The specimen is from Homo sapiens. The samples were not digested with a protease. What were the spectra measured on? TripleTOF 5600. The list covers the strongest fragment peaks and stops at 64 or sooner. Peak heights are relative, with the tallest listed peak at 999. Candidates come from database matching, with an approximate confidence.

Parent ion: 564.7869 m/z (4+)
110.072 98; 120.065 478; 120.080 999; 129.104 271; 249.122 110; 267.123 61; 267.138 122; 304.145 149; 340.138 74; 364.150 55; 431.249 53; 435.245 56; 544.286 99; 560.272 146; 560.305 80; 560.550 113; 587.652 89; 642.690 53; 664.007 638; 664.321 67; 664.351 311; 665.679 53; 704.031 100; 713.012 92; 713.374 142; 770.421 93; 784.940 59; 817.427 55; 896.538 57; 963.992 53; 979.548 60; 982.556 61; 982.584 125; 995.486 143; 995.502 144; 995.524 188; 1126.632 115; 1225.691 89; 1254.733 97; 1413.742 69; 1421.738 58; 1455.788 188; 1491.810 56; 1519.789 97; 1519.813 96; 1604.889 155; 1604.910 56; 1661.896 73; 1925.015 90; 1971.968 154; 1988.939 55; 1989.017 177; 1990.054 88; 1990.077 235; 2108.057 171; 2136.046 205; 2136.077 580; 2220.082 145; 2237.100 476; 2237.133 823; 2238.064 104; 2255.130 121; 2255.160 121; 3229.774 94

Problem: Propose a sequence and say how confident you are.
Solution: NSKFHRVIKDFM(ox)IQGGDFT, probability 99%

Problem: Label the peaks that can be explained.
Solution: [(120.065, "y(1)"), (267.138, "y(2)"), (963.992, "y(16) 2+"), (770.421, "b(6)"), (435.245, "b(7) 2+"), (982.556, "b(8)"), (1225.691, "b(10)"), (1519.789, "b(12)"), (587.652, "b(14) 3+"), (1990.054, "b(17)"), (995.502, "b(17) 2+"), (664.007, "b(17) 3+"), (713.012, "b(18) 3+"), (249.122, "y(2)-H2O"), (364.150, "y(3)-H2O"), (1455.788, "b(12)-CH4SO"), (1971.968, "b(17)-H2O"), (1491.810, "a(12)"), (560.272, "precursor-H2O 4+"), (560.550, "precursor-NH3 4+"), (110.072, "Imm-H"), (120.080, "Imm-F"), (664.351, "b(17) 3+ isotope")]

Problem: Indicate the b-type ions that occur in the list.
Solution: b6, b7, b8, b10, b12, b14, b17 and b18.

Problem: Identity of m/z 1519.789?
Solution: m/z 1519.789 is b(12): the first 12 residues (NSKFHRVIKDFM), charge 1+.

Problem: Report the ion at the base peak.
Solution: That peak, m/z 120.080, is Imm-F: the immonium ion of phenylalanine.